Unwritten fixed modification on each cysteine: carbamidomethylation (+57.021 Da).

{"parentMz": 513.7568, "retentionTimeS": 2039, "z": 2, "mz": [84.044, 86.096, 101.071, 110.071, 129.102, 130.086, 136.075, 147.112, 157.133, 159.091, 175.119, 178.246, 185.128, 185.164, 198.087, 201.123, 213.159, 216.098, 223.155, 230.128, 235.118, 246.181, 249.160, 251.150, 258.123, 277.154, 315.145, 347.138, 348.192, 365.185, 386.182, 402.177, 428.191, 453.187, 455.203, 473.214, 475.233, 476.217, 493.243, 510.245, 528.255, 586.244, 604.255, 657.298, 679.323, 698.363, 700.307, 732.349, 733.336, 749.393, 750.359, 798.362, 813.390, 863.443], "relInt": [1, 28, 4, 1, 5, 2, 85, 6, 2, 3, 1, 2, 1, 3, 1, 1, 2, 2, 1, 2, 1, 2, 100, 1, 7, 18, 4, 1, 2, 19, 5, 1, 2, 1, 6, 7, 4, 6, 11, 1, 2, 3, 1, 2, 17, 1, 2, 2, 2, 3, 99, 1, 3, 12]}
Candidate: YIAWQSMK
Reliability: near certain
Backbone bonds with an ion: 6 of 7 | Measured neutral mass: 1025.499 Da | Order not shown by the fragments: S6-M7
Assignments: 249.160 (a2), 750.359 (y6), 136.075 (immonium Y), 86.096 (immonium L/I), 365.185 (y3), 277.154 (b2), 679.323 (y5), 863.443 (y7), 493.243 (y4), 258.123 (AW internal), 473.214 (AWQS internal), 476.217 (y4-NH3), 147.112 (y1), 129.102 (y1-H2O), 386.182 (AWQ internal), 101.071 (immonium Q), 475.233 (y4-H2O), 315.145 (WQ internal), 159.091 (immonium W), 348.192 (b3), 216.098 (QS internal), 130.086 (y1-NH3), 733.336 (y6-NH3), 157.133 (IA-CO internal), 230.128 (AW-CO internal), 185.128 (IA internal), 402.177 (WQS internal), 84.044 (immonium Q-NH3), 198.087 (QS-H2O internal), 347.138 (QSM internal)

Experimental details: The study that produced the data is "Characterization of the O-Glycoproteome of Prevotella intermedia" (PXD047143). This one is from Prevotella intermedia ATCC 25611 = DSM 20706. Sample details: strain: ATCC 25611. Protein digestion was performed with trypsin. MS instrument: Orbitrap Fusion Lumos.